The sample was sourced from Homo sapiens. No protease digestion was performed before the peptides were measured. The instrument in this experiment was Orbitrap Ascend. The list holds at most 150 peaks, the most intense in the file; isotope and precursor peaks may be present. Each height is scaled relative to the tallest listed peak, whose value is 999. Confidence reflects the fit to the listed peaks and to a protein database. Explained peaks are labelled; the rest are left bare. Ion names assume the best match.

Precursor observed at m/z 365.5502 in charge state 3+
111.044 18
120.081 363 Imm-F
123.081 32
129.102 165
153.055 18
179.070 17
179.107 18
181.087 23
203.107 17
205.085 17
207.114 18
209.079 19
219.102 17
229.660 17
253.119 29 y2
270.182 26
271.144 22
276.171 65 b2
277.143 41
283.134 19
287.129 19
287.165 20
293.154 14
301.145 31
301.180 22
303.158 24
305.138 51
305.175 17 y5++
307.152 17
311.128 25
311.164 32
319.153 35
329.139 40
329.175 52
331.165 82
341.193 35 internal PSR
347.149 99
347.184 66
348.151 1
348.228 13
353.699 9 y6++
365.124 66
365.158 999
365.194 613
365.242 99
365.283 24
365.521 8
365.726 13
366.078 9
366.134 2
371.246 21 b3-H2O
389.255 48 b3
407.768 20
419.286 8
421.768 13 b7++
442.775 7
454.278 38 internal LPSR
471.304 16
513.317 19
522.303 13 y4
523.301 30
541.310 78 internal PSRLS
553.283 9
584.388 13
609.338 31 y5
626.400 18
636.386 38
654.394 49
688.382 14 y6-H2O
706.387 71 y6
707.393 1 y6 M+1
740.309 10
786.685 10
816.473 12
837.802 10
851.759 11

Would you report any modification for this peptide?
No reportable modification.

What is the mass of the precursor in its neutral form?
Subtract 1.00728 from the m/z and multiply the result by 3: 1093.629 Da.

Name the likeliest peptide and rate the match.
FKLPSRLSF [high]

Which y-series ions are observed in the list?
y2, y4, y5 and y6.

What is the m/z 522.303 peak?
m/z 522.303 = y4; the last 4 residues (RLSF), charge 1+.